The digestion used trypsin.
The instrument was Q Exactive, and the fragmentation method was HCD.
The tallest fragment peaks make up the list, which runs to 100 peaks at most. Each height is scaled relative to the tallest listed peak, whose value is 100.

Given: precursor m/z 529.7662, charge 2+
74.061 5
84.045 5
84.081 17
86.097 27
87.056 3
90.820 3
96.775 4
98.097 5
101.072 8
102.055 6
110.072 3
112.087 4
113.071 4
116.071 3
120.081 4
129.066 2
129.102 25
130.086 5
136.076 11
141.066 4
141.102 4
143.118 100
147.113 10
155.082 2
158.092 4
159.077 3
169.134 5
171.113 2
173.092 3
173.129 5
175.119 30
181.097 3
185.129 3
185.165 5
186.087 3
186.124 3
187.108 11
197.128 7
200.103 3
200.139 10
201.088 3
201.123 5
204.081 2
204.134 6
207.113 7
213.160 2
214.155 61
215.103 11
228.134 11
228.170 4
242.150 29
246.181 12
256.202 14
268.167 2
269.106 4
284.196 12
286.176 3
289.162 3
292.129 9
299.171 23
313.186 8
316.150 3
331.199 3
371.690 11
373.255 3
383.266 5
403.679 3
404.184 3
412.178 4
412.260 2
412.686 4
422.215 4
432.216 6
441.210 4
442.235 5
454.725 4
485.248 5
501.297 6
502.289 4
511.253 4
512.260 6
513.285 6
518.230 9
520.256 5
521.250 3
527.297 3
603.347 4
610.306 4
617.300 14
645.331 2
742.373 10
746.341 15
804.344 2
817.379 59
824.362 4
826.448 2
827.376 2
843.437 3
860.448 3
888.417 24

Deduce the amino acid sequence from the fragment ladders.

The precursor at m/z 529.7662, charge 2+, has a neutral mass of 1057.518 Da.

Starting from water plus a proton (19.018), the y series reads from the C-terminus:
y1 175.119: +156.101 = R
y3 404.184: +229.065 = a gap that may be D + N (this step gives no order)
y4 518.230: +114.046 = N
y5 617.300: +99.070 = V
y6 746.341: +129.041 = E
y7 817.379: +71.038 = A
y8 888.417: +71.038 = A
Step from the last y ion to MH+: 170.11 = L/I with the terminal +57.02

b ladder (N-terminus first), start = proton (1.007):
b1 171.113: +170.106 = L/I with the terminal +57.02
b2 242.150: +71.037 = A
b3 313.186: +71.036 = A

So far the sequence reads [+57.0215]-LAAEVN<229.065>R, with masses in place of the unread parts. L = Leu or Ile.

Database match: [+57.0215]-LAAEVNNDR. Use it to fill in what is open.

229.065: ND, 229.070 by calculation
Its calculated mass is 1057.515 Da, and the precursor gives 1057.518.

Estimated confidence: 85%
Fragment assignments: a1 = 143.118, a2 = 214.155, y7 = 817.379, y1 = 175.119, b2 = 242.150, imm L/I = 86.097, y8 = 888.417, y6 = 746.341, y5 = 617.300, y4 = 518.230, b3 = 313.186, imm E = 102.055, imm E-H2O = 84.045, y1-NH3 = 158.092, imm R-NH3 = 112.087, imm N = 87.056, y3 = 404.184, int. AE-CO = 173.092, p-NH3++ = 521.250, int. AE = 201.088, b1 = 171.113